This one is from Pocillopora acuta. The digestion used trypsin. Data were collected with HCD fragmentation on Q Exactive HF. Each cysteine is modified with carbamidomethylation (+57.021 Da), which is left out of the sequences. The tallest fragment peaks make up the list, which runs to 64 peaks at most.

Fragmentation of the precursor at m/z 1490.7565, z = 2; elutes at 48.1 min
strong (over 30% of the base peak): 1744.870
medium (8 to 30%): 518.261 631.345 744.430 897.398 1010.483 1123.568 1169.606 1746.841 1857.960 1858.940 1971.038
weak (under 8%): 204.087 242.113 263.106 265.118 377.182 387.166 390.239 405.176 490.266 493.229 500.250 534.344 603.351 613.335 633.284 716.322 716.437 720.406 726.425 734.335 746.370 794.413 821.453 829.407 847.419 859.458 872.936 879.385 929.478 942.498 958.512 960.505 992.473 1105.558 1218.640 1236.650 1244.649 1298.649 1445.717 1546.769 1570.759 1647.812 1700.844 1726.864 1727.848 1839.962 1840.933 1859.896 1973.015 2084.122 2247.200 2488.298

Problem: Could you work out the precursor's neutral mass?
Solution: Applying (m/z − 1.00728) × 2 yields 2979.498 Da.

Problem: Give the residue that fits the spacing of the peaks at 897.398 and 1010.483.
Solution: Delta = 113.085; match: leucine or isoleucine (L/I) (residue mass 113.084).

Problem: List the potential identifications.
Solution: YTLDPGSYLIIPTTFEPNHTGEFIVR (99%)

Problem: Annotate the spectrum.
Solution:
242.113 int(PGS)
265.118 b2+
390.239 int(YLI)
405.176 int(PGSY)
493.229 b4+
518.261 int(PGSYL)
534.344 y4+
631.345 int(PGSYLI)
716.322 b7-H2O+
720.406 y6+
734.335 b7+
821.453 y7+
872.936 y15++
879.385 b8-H2O+
897.398 b8+
929.478 y16++
958.512 y8+
992.473 b9-H2O+
1010.483 b9+
1105.558 b10-H2O+
1123.568 b10+
1169.606 y10+
1218.640 b11-H2O+
1236.650 b11+
1244.649 y22++
1298.649 y11+
1445.717 y12+
1546.769 y13+
1647.812 y14+
1726.864 y15-H2O+
1727.848 y15-NH3+
1744.870 y15+
1840.933 y16-NH3+
1857.960 y16+
1971.038 y17+
2084.122 y18+
2247.200 y19+
2488.298 y22+